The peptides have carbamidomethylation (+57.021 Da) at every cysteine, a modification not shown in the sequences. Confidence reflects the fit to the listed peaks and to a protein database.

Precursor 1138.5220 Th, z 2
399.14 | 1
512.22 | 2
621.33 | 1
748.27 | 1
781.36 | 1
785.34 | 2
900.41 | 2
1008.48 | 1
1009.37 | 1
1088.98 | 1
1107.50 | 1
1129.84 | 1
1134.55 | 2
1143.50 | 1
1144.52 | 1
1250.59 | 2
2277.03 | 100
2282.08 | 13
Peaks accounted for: 1134.55: y11, 399.14: b3 +TCH, 512.22: b4 +L, 785.34: b6 +CL
Sequence: TCHLCLLEDPSLGCISGSEK
Probability correct: 0.60
Also possible: none of these (prob. 0.40)
Precursor neutral mass: 2275.029 Da

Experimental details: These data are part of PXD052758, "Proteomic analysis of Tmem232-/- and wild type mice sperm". Species of origin: Mus musculus. Recorded for this sample: material: sperm from caudal epididymis; time: 8 weeks old; multiplexed genotypes: Tmem232 knockout and wild type. Proteolysis: trypsin. Data were collected on timsTOF Pro. Fragment peaks have been charge-reduced to 1+ wherever their charge could be determined.